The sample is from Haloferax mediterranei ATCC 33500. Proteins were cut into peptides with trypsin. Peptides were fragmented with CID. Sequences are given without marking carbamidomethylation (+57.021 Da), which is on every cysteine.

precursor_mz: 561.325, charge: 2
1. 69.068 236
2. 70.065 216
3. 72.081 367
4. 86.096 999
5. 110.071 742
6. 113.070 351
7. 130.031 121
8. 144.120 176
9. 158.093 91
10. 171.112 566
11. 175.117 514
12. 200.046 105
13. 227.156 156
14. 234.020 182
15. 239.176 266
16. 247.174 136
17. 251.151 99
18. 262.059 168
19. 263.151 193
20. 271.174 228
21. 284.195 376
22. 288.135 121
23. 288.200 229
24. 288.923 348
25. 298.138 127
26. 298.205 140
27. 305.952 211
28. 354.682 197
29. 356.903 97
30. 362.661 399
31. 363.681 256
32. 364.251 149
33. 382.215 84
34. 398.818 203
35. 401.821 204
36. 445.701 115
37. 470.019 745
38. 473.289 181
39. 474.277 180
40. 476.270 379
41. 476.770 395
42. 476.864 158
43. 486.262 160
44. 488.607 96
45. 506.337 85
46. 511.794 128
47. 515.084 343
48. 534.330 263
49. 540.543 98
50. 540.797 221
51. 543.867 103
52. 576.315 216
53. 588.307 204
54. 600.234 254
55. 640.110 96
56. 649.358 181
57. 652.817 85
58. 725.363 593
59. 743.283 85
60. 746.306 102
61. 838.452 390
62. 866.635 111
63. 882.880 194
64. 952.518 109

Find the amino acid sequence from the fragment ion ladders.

In neutral form, the 2+ precursor at m/z 561.325 has a mass of 1120.635 Da.

Take water plus a proton (19.018) as the start and read the y series from the C-terminus:
y1 175.117: +156.099 = R
y2 288.200: +113.083 = L/I
y4 473.289: +185.089 = a gap that could be A + N, or G + Q
y5 588.307: +115.018 = D
y6 725.363: +137.056 = H
y7 838.452: +113.089 = L/I
Intact peptide (MH+) less the final y ion: 283.19 = a gap that this step does not resolve

b series, reading in from the N-terminus, initial value a proton (1.007):
b2 171.112: +170.105 = a gap that could be A + V, or G + L/I
b3 284.195: +113.083 = L/I
b5 534.330: +250.135 = a gap that could be H + L/I
b6 649.358: +115.028 = D

Putting the steps together: [170.105 Da]LLHD[185.089 Da]LR. This is not a full sequence. I and L are not distinguished.

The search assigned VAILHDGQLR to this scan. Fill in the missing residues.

170.105: VA, 170.106 by calculation
185.089: GQ, 185.080 by calculation
Peptide mass: 1120.635 Da (calculated).

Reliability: firm
Fragment annotation:
immonium V: 72.081
immonium L/I: 86.096
immonium H: 110.071
y1-NH3: 158.093
b2: 171.112
y1: 175.117
internal LH: 251.151
y2-NH3: 271.174
b3: 284.195
y2: 288.200
y4: 473.289
b9^2+: 474.277
y8^2+: 476.270
y8^2+ isotope: 476.770
y9^2+: 511.794
b5: 534.330
y5: 588.307
b6: 649.358
y6: 725.363
y7: 838.452